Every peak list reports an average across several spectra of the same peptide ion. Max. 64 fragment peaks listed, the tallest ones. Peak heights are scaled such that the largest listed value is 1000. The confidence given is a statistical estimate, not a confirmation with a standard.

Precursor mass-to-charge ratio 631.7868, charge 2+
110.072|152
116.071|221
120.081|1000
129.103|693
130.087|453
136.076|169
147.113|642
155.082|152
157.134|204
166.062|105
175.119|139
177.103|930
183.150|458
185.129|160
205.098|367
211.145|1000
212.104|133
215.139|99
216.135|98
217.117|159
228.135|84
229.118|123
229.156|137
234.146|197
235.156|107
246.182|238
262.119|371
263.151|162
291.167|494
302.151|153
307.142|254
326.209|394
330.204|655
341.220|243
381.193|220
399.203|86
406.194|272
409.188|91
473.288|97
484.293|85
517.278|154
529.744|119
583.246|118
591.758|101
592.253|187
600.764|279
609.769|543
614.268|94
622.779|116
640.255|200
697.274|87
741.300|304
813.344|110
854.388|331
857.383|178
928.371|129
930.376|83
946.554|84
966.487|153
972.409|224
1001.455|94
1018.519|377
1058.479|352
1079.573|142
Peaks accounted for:
147.113  y1 +K
234.146  y2 +S
291.167  y3 +G
406.194  y4 +D
640.255  y6 +PD(na)
741.300  y7 +T
854.388  y8 +I
1001.455  y9 +F
1058.479  y10 +G
529.744  y10^2+
205.098  b2 +GF
262.119  b3 +G
409.188  b4 +F
857.383  b8
972.409  b9 +D
129.103  y1-H2O
130.087  y1-NH3
216.135  y2-H2O
217.117  y2-NH3
177.103  a2
381.193  a4
622.779  precursor-H2O^2+
215.139  internal IT
120.081  imm F
Putative peptide: GFGFITPDDGSK + a sodium ion in place of a proton (+21.982 Da) (site open)
Assignment confidence: confident, 99%
Close rivals: none

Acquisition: The biological material was derived from Escherichia coli. The fragments were produced by HCD.